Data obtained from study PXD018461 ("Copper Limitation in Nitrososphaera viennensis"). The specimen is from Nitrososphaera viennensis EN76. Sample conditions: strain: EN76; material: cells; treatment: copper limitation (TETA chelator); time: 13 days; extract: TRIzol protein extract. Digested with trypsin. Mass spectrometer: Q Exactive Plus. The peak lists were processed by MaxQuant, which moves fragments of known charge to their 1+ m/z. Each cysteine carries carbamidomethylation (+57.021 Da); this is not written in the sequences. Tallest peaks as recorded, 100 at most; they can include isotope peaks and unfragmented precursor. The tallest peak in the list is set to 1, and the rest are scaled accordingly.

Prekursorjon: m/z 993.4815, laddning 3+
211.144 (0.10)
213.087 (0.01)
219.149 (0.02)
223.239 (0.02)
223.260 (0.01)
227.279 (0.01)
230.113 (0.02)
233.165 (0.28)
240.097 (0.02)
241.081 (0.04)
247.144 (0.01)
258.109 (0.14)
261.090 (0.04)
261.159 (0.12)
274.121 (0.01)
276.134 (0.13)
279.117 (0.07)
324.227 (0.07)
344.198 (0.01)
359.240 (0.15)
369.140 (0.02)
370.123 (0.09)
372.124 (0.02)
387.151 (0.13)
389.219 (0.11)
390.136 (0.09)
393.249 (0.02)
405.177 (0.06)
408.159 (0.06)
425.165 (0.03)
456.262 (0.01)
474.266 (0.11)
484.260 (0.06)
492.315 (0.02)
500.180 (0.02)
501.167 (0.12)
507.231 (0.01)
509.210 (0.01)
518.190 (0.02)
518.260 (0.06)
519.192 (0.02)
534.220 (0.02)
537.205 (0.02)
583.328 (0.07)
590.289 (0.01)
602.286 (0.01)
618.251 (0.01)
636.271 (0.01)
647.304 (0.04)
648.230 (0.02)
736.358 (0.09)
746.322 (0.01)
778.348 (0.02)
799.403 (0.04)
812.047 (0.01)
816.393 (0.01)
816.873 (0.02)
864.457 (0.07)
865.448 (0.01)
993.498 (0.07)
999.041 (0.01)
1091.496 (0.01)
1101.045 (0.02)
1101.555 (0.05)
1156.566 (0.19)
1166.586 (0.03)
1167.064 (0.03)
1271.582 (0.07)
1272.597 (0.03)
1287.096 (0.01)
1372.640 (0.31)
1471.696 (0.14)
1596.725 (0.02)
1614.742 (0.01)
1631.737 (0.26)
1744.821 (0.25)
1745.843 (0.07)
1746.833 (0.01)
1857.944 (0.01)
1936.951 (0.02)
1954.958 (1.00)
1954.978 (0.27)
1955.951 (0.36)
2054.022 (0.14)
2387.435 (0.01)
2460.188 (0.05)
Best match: LFQEEMFVPILCVTDYEKFDDALR 99%
Modifications: only the fixed ones
Mass error: -0.5 ppm
Intensity explained: 81%
Cleavages seen: 17 of 23
Protein match: L-glutamate gamma-semialdehyde dehydrogenase (rocA, A0A060HLX1)
Taxon: Nitrososphaera viennensis
Observed mass: 2977.423 Da
Order not fixed by the main ion series: L1-F2, P9-I10, Y16-E17, F19-D20, A22-R24
Interpreted peaks: 1954.96 y(16), 1955.95 y(16)+i, 1372.64 y(11), 233.17 a(2), 1631.74 y(13), 1744.82 y(14), 1156.57 y(9), 359.24 y(3), 2054.02 y(17), 258.11 internal QE, 1471.70 y(12), 276.13 internal FQ, 387.15 internal QEE, 261.16 b(2), 474.27 y(4), 389.22 b(3), 211.14 internal PI, 736.36 y(6), 390.14 internal EEM, 279.12 internal MF, 324.23 internal PIL, 1271.58 y(10), 583.33 internal PILCV, 864.46 y(7), 518.26 b(4), 408.16 internal EMF, 405.18 internal FQE, 484.26 internal PILC, 261.09 internal EM, 647.30 b(5), 1272.60 y(10)+i, 1166.59 y(19)^2, 1936.95 y(16)-H2O, 372.12 internal EEM-H2O, 537.21 internal EEMF, 219.15 internal FV-CO, 534.22 internal FQEE, 240.10 internal QE-H2O, 230.11 internal QE-CO, 778.35 b(6), 369.14 internal QEE-H2O, 518.19 internal QEEM, 1101.05 y(18)^2, 456.26 y(4)-H2O, 344.20 internal FVP, 274.12 internal LC, 1287.10 y(21)-NH3^2, 247.14 internal FV, 507.23 internal EMFV